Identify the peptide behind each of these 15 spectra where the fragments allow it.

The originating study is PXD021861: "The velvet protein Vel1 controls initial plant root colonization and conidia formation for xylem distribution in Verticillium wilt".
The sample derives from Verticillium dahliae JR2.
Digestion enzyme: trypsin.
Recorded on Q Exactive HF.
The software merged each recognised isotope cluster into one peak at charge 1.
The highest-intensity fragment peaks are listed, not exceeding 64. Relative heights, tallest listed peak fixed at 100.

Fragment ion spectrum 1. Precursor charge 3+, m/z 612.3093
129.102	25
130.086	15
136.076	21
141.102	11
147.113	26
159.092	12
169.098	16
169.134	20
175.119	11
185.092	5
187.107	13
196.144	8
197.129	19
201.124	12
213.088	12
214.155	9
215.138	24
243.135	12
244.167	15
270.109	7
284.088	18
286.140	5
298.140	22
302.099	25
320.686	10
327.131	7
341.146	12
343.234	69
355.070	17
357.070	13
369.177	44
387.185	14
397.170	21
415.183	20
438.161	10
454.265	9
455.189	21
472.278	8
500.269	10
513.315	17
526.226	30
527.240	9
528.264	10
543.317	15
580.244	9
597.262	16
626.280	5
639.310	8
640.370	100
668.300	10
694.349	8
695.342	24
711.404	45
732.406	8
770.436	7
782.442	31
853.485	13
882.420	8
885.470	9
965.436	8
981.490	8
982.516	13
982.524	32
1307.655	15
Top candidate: EGDILPN(+0.98)GANAAAPAEPVK, probability 0.85; EGDILPNGAN(+0.98)AAAPAEPVK, probability 0.10
Observed mass: 1833.906 Da
Peak annotations (best match):
y1 +K 147.113
y3 +PV 343.234
y4 +E 472.278
y5 +A 543.317
y6 +P 640.370
y6^2 320.686
y7 +A 711.404
y8 +A 782.442
y9 +A 853.485
y14 1307.655
b3 +EGD 302.099
b4 +I 415.183
b5 +L 528.264
y1-H2O 129.102
y1-NH3 130.086
y4-H2O 454.265
b3-H2O 284.088
b4-H2O 397.170
b10-NH3 965.436
a4 387.185
a5 500.269
int(AP-CO) 141.102
int(AP) 169.098
int(PV-CO) 169.134
int(PN(+0.98)-CO) 185.092
int(PV) 197.129
int(PN(+0.98)) 213.088
int(PN(+0.98)G) 270.109
int(GDI) 286.140
int(PAE) 298.140
int(PN(+0.98)GA) 341.146
int(APAE) 369.177
int(PN(+0.98)GAN) 455.189
int(PN(+0.98)GANA) 526.226

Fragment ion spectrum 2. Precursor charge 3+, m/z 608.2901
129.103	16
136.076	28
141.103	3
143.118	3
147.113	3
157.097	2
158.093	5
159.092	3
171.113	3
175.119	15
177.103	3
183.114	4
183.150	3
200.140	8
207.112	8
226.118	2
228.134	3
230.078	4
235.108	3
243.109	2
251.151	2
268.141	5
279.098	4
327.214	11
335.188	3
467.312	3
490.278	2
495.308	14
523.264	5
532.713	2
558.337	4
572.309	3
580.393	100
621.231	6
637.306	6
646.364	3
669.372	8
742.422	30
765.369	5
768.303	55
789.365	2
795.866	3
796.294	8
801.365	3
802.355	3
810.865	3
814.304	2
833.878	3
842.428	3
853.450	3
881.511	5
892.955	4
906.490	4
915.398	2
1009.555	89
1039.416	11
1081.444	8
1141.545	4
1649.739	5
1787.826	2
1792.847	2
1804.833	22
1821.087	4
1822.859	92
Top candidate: GVYAYGFERPSAIQAR with a calcium ion in place of two protons (+37.947 Da); the site is not settled, probability 0.40
Observed mass: 1821.848 Da
Peak annotations:
y1 +R 175.119
y5 558.337
y7 +PS 742.422
b2 +GV 157.097
b9 1081.444
b14^2 789.365
y1-NH3 158.093
y14-NH3 1649.739
b9-NH3^2 532.713
a2 129.103
p 1822.859
imm. Y 136.076

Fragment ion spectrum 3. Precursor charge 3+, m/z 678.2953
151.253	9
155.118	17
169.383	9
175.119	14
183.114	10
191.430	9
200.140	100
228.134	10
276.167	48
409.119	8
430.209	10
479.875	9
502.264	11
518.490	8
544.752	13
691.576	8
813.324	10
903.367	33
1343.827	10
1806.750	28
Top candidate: NIGSEDDVDGDREEPETR, probability 0.90
Observed mass: 2031.864 Da
Peak annotations:
y1 +R 175.119
y2 +T 276.167
y4 +PE 502.264
y9^2 544.752
y16^2 903.367
b2 +NI 228.134
b8-NH3 813.324
a2 200.140

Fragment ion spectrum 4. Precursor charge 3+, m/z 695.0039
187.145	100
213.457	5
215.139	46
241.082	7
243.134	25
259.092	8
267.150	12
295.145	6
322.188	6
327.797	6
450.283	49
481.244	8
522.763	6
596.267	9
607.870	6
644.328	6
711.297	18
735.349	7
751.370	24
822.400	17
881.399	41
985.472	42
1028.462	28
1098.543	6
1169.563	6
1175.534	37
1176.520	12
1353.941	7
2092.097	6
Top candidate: IEEELGDQAIYAGEN(+0.98)FRK, probability 0.90
From protein: Enolase (BJF96_g7533, A0A2J8FR21); Observed mass: 2081.990 Da
Peak annotations:
y3 +FRK 450.283
y6 +GEN(+0.98) 751.370
y7 +A 822.400
y8 +Y 985.472
y13^2 735.349
b2 +IE 243.134
b10 1098.543
a2 215.139

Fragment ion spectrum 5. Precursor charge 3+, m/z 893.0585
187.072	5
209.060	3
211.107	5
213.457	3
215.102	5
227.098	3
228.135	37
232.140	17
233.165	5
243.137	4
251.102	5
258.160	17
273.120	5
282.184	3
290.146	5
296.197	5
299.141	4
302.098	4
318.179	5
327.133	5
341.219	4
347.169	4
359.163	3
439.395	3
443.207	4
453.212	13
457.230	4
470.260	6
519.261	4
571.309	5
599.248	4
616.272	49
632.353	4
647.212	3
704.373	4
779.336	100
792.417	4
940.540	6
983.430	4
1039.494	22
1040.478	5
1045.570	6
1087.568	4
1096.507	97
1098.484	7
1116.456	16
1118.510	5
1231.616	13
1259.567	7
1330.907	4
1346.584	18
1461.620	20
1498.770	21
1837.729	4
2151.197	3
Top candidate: LNLETDEGEDVDSYGFLYYYDR via the M+1 peak, probability 0.99
Observed mass: 2676.154 Da (M+1 peak)
Peak annotations:
y2 +DR 290.146
y3 +Y 453.212
y4 +Y 616.272
y5 +Y 779.336
y7 +FL 1039.494
y8 +G 1096.507
y9 +Y 1259.567
y10 +S 1346.584
y11 +D 1461.620
b2 +LN 228.135
b3 +L 341.219
b4 +E 470.260
b5 +T 571.309
b10 1116.456
y2-NH3 273.120
y4-NH3 599.248
b2-NH3 211.107
b9-H2O 983.430
int(EG) 187.072
int(DV) 215.102
int(SY) 251.102
int(YY-CO) 299.141
int(DEG) 302.098
int(GFL) 318.179
int(YY) 327.133

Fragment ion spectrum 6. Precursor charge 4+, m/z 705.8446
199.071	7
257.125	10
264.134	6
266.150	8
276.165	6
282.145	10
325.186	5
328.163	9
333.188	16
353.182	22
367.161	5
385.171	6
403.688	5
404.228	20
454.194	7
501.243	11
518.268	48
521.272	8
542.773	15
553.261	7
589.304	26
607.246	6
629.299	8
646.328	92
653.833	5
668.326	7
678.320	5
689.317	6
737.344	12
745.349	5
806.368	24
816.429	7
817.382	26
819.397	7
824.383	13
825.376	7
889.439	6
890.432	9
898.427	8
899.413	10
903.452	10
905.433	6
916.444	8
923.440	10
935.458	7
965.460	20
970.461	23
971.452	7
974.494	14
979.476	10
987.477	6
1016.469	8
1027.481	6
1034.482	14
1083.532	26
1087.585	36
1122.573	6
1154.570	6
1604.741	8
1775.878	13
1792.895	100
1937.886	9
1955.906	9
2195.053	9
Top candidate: SPPAPASESVPSSDMH(+57.02)VLASGLGANASAR, probability 0.40; SPPAPASESVPSSDM(+57.02)HVLASGLGANASAR, probability 0.20; SPPAPASESVPSSD(+57.02)MHVLASGLGANASAR, probability 0.10
Observed mass: 2819.349 Da
Peak annotations (best match):
y3 +SAR 333.188
y4 +A 404.228
y5 +N 518.268
y6 +A 589.304
y7 +G 646.328
y9 +GL 816.429
y10 +S 903.452
y11 +A 974.494
y12 +L 1087.585
b3 +SPP 282.145
b4 +A 353.182
b6 +PA 521.272
b8 +SE 737.344
b9 +S 824.383
b10 +V 923.440
y5-NH3 501.243
y7-NH3 629.299
y22-H2O 2195.053
b3-H2O 264.134
b9-H2O 806.368
b10-H2O 905.433
a4 325.186
int(ANA) 257.125
int(PPA) 266.150
int(PASE) 385.171
int(PAPASE) 553.261

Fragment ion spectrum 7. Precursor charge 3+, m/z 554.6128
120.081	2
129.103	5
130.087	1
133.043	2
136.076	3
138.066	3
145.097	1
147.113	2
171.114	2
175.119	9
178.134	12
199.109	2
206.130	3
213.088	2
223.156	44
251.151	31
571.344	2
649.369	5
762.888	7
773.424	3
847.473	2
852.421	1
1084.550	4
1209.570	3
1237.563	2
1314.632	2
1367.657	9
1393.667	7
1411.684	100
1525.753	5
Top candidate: HLPTESQPTPTLYR and a sodium ion in place of a proton (+21.982 Da), position not fixed by the fragments, probability 0.40
Observed mass: 1660.817 Da
Peak annotations:
y1 +R 175.119
y5 649.369
y7 +PT 847.473
y11 1314.632
y12 +P 1411.684
y13^2 +L 762.888
b2 +HL 251.151
y12-H2O 1393.667
a2 223.156
int(PT-CO) 171.114
int(PT) 199.109
imm. Y 136.076

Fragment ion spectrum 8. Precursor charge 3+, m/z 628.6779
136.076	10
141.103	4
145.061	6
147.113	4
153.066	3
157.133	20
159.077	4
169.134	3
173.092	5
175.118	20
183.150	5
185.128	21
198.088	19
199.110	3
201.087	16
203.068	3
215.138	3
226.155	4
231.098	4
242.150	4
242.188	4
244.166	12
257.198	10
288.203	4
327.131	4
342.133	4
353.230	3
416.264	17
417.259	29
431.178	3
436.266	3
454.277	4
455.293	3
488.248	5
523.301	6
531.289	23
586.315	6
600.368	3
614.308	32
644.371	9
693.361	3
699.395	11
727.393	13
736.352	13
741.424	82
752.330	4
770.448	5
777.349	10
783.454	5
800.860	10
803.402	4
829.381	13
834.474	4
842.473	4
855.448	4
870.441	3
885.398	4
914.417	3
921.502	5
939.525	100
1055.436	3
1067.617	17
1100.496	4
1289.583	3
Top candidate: GSAEETLKKPTPLDLQR via the M+1 peak, probability 0.99
Observed mass: 1883.012 Da (M+1 peak)
Peak annotations:
y1 +R 175.118
y3 +LQ 416.264
y4 +D 531.289
y5 +L 644.371
y6 +P 741.424
y7 +T 842.473
y8 +P 939.525
y9 +K 1067.617
y14^2 834.474
b2 +GS 145.061
b3-H2O 198.088
b4-H2O 327.131
int(SA) 159.077
int(AE-CO) 173.092
int(AE) 201.087
int(TL) 215.138
int(KP) 226.155
int(ET) 231.098
int(LQ) 242.150
int(LK) 242.188
int(KK) 257.198
int(AEET) 431.178

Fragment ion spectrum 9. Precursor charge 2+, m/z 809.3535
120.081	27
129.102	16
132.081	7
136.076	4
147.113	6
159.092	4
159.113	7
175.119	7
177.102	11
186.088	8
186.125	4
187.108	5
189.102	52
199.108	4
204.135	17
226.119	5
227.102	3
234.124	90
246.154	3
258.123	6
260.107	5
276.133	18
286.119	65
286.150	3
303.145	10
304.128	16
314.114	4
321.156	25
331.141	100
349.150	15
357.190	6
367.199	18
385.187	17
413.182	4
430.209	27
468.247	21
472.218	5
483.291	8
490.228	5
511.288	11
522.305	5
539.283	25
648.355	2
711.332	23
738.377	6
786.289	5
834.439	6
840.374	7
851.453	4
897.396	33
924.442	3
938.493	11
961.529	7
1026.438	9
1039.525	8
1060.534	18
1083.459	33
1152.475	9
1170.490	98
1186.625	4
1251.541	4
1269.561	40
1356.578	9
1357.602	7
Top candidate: (+57.02)-SGDDM(+15.99)TSLTDYIAR, probability 0.25; SGDD(+57.02)M(+15.99)TSLTDYIAR, probability 0.05; SGD(+57.02)DM(+15.99)TSLTDYIAR, probability 0.05
Observed mass: 1616.692 Da
Peak annotations (best match):
y1 +R 175.119
y2 +A 246.154
y4 +YI 522.305
y6 +TD 738.377
y7 +L 851.453
y8 +S 938.493
y9 +T 1039.525
y7-NH3 834.439
imm. Y 136.076

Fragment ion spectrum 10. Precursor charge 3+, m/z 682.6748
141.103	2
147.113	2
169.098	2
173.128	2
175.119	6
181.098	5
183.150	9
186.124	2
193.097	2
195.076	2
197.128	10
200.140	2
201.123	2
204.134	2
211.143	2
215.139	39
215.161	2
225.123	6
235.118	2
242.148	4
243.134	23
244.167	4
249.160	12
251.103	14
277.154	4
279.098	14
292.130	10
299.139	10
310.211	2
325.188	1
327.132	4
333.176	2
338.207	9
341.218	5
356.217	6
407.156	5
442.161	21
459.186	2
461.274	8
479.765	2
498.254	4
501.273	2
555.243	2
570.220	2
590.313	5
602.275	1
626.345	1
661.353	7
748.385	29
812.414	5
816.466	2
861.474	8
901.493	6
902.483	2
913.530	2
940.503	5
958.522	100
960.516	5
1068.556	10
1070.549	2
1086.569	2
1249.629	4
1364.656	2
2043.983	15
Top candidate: ELLYYDYQPLSAEKEK(+57.02), probability 0.50; ELLYYDYQPLSAEKE(+57.02)K, probability 0.20
Observed mass: 2045.003 Da
Peak annotations (best match):
y1 +K(+57.02) 204.134
y2 +E 333.176
y3 +K 461.274
y4 +E 590.313
y5 +A 661.353
y6 +S 748.385
y7 +L 861.474
y8 +P 958.522
y8^2 479.765
y9 +Q 1086.569
y10 +Y 1249.629
y11 +D 1364.656
b2 +EL 243.134
b3 +L 356.217
y1-H2O 186.124
y8-H2O 940.503
y9-H2O 1068.556
b2-H2O 225.123
b3-H2O 338.207
b4-H2O 501.273
a2 215.139
int(LS-CO) 173.128
int(PL-CO) 183.150
int(LS) 201.123
int(PL) 211.143
int(LY-CO) 249.160
int(YD-CO) 251.103
int(LY) 277.154
int(YD) 279.098
int(YQ) 292.130
int(YY-CO) 299.139
int(YY) 327.132
int(DYQ) 407.156
int(YYD) 442.161
int(PLSAE) 498.254
int(LYYD) 555.243
int(YDYQ) 570.220

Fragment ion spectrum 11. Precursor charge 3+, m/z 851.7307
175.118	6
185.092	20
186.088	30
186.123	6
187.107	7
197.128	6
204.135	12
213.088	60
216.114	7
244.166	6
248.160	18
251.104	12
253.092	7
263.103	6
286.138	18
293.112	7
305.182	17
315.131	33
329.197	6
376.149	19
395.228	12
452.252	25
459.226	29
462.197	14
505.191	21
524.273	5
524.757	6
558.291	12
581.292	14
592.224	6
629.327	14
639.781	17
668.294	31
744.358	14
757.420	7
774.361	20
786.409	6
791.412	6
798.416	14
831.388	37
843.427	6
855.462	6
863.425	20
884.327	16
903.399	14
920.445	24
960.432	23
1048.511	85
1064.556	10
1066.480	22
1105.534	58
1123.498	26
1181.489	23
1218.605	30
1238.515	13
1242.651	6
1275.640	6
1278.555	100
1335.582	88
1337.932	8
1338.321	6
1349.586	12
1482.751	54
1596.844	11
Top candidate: GQEFKPVFDVAPDYESYEFTK(+57.02), probability 0.75
Observed mass: 2552.170 Da
Peak annotations:
y1 +K(+57.02) 204.135
y2 +T 305.182
y3 +F 452.252
y4 +E 581.292
y5 +Y 744.358
y6 +S 831.388
y7 +E 960.432
y8 +Y 1123.498
y9 +D 1238.515
y10 +P 1335.582
y10^2 668.294
b2 +GQ 186.088
b3 +E 315.131
b4 +F 462.197
b7 +KPV 786.409
b9 +FD 1048.511
b9^2 524.757
b11 +VA 1218.605
y1-H2O 186.123
y1-NH3 187.107
int(DVA) 286.138
int(PDY) 376.149
int(PVFD) 459.226
int(PDYE) 505.191
int(PVFDV) 558.291
int(PDYES) 592.224
int(PVFDVA) 629.327

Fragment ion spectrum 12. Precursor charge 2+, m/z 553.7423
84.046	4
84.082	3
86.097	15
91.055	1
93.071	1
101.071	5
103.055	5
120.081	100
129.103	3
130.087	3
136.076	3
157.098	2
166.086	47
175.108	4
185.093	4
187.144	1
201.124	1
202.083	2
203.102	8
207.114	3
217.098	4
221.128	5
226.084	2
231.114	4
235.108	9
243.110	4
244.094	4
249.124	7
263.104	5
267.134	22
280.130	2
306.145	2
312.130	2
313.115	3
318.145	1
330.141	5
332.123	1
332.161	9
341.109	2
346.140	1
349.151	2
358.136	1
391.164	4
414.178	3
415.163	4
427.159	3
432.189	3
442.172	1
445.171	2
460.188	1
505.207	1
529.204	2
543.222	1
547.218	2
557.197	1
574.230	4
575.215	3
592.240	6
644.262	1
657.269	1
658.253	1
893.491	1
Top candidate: FDQNSFTTF, probability 0.99
Observed mass: 1105.470 Da
Peak annotations:
y1 +F 166.086
y2 +T 267.134
b2 +FD 263.104
b3 +Q 391.164
b4 +N 505.207
b5 +S 592.240
y2-H2O 249.124
b5-H2O 574.230
b5-NH3 575.215
a2 235.108
int(TT-CO) 175.108
int(TT-H2O) 185.093
int(NS) 202.083
int(TT) 203.102
int(QN) 243.110
int(DQ) 244.094
int(QNS-H2O) 312.130
int(QNS) 330.141
int(NSF) 349.151
int(DQN) 358.136
int(DQNS) 445.171
imm. Q-NH3 84.046
imm. Q 101.071
imm. F 120.081

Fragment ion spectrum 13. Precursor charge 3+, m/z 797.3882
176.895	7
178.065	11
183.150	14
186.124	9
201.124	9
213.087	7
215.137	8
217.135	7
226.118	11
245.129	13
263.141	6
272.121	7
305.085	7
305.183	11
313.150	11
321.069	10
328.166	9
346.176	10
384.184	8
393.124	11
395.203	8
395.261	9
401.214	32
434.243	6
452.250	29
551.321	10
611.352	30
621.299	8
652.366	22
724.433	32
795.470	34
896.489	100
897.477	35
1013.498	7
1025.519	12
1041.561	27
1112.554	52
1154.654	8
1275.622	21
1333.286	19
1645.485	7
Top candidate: (+57.02)-SGKAPILAC(+57.02)C(+57.02)YSEPFTVFSAK, probability 0.65; SGK(+57.02)APILAC(+57.02)C(+57.02)YSEPFTVFSAK, probability 0.05
Observed mass: 2389.143 Da
Peak annotations (best match):
y3 +SAK 305.183
y4 +F 452.250
y5 +V 551.321
y6 +T 652.366
y8 +PF 896.489
y9 +E 1025.519
y10 +S 1112.554
y11 +Y 1275.622
b4 401.214
b6 +PI 611.352
b7 +L 724.433
b8 +A 795.470
y2-NH3 201.124
y4-H2O 434.243
b3-NH3 313.150
b4-NH3 384.184
int(GK) 186.124
int(PF-CO) 217.135
int(PF) 245.129
int(C(+57.02)C(+57.02)) 321.069
int(PFT-H2O) 328.166
int(PFT) 346.176

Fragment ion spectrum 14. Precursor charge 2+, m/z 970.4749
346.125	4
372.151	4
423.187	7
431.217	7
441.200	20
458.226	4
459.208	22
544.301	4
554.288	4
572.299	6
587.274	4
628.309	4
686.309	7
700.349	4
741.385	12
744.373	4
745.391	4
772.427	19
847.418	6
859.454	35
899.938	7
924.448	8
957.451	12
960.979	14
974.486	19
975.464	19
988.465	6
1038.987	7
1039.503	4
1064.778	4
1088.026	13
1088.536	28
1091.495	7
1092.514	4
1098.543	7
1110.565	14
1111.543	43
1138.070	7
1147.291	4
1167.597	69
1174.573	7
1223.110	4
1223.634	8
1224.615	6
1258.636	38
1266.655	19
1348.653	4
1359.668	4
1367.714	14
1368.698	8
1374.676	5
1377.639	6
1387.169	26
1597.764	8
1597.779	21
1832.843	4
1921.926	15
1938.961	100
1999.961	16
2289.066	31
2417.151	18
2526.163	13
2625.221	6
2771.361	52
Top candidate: QAEDGATVGPTLLFFGC(+57.02)R via the M+1 peak, probability 0.65
Observed mass: 1938.935 Da (M+1 peak)
Peak annotations:
y5 686.309
y9 1110.565
y10 +G 1167.597
y11 +V 1266.655
y12 +T 1367.714
p-H2O^2 960.979

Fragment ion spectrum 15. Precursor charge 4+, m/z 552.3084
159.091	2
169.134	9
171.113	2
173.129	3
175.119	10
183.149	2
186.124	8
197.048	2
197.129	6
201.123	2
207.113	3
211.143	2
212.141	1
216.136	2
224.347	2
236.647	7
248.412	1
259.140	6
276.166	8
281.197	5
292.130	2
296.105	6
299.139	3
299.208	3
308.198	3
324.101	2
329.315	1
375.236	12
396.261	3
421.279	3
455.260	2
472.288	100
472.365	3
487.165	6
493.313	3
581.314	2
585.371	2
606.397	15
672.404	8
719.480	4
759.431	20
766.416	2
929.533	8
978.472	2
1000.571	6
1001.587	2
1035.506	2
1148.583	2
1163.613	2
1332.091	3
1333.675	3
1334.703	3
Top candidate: GKIPPLLC(+57.02)YYAGLSSLPVTR via the M+1 peak, probability 0.99
From protein: HpcH/HpaI aldolase/citrate lyase domain-containing protein (BJF96_g15, A0A2J8CHM9); Observed mass: 2205.204 Da (M+1 peak)
Peak annotations:
y1 +R 175.119
y2 +T 276.166
y3 +V 375.236
y4 +P 472.288
y4^2 236.647
y5 +L 585.371
y6 +S 672.404
y7 +S 759.431
y9 +GL 929.533
y10 +A 1000.571
b2 +GK 186.124
b3 +I 299.208
b4 +P 396.261
b5 +P 493.313
b6 +L 606.397
b7 +L 719.480
y2-NH3 259.140
y4-NH3 455.260
b3-H2O 281.197
int(PV-CO) 169.134
int(GL) 171.113
int(LS-CO) 173.129
int(IP-CO) 183.149
int(PV) 197.129
int(LS) 201.123
int(IP) 211.143
int(YAG) 292.130
int(C(+57.02)Y-CO) 296.105
int(IPP) 308.198
int(C(+57.02)Y) 324.101
int(IPPL) 421.279
int(C(+57.02)YY) 487.165
int(PPLLC(+57.02)) 581.314